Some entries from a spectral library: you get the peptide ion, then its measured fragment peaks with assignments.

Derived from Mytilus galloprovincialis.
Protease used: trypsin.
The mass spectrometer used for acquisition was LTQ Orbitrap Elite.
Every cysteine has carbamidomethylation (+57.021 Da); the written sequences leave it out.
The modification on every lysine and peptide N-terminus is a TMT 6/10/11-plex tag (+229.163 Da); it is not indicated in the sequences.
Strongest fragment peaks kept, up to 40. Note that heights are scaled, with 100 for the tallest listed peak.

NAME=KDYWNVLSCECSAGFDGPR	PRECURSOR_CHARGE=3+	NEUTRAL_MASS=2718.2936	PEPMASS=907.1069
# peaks
133.043=5 = immonium C(cam), 175.119=11 = y1, 230.171=17 = cleaved tag, 248.070=5 = int(SC)
251.248=23, 253.242=23, 253.254=22, 255.145=7 = y2-NH3
257.255=31, 257.268=24, 259.123=6, 259.262=27
259.274=27, 261.269=27, 272.172=7 = y2, 290.081=5 = int(CE)
312.166=11 = y3-NH3, 317.175=7, 329.193=100 = y3, 526.302=9 = b4^2
587.429=5 = b1, 648.309=5 = y6, 702.457=53 = b2, 806.381=6 = y8
837.521=7 = a3, 866.477=5, 966.407=15 = y9, 1008.517=5
1023.600=28, 1096.447=5, 1137.638=31, 1165.645=91 = b5
1236.714=9 = a6, 1255.476=13 = y11, 1264.711=18 = b6, 1342.519=36 = y12
1344.501=4, 1455.585=8, 1456.606=11, 1457.584=5
How sure: almost certain